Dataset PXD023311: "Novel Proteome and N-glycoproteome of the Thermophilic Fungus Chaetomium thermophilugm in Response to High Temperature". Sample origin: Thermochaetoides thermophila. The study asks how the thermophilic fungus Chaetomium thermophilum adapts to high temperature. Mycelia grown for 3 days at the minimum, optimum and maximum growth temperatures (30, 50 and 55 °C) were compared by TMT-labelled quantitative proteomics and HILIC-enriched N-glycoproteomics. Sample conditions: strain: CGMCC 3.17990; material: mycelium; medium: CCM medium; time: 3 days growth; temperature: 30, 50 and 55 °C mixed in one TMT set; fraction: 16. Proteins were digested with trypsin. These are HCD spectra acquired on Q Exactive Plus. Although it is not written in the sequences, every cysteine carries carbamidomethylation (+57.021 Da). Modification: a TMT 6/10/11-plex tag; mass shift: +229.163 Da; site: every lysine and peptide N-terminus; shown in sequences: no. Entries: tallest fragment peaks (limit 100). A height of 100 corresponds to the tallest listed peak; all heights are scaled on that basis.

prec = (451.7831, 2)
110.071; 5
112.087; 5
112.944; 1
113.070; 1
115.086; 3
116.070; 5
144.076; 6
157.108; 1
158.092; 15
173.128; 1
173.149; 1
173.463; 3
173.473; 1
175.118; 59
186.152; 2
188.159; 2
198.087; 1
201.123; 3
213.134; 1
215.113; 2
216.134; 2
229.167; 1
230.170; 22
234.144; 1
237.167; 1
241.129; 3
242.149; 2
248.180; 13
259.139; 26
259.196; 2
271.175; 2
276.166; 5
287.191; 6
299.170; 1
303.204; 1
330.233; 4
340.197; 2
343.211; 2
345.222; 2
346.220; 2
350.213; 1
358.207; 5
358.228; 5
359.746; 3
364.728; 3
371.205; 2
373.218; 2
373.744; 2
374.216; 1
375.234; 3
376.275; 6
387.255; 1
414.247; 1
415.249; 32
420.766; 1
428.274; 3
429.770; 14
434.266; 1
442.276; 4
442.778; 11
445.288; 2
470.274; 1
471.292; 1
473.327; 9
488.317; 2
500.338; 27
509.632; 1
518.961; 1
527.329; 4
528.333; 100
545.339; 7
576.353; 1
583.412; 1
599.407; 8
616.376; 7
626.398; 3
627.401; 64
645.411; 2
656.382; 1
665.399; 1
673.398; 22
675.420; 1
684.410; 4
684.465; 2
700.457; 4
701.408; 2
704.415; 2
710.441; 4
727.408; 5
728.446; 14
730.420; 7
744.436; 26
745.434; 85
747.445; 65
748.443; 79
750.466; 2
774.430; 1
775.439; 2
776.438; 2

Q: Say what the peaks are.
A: 175.118 y1 | 276.166 y2 | 375.234 y3 | 488.317 y4 | 545.339 y5 | 616.376 y6 | 287.191 b1 | 358.228 b2 | 415.249 b3 | 528.333 b4 | 627.401 b5 | 728.446 b6 | 157.108 y1-H2O | 158.092 y1-NH3 | 259.139 y2-NH3 | 358.207 y3-NH3 | 471.292 y4-NH3 | 527.329 y5-H2O | 710.441 b6-H2O | 259.196 a1 | 330.233 a2 | 387.255 a3 | 500.338 a4 | 599.407 a5 | 700.457 a6 | 442.778 prec-H2O²⁺ | 173.128 int VT-CO | 201.123 int VT | 242.149 int AGI | 112.087 imm(R-NH3) | 230.170 tag ion

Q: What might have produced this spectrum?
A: GAGIVTR
Confidence: 0.99

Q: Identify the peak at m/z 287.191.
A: The peak at m/z 287.191 belongs to b1, i.e. the first residue (G), charge 1+.

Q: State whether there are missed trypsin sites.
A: Missed sites: 0.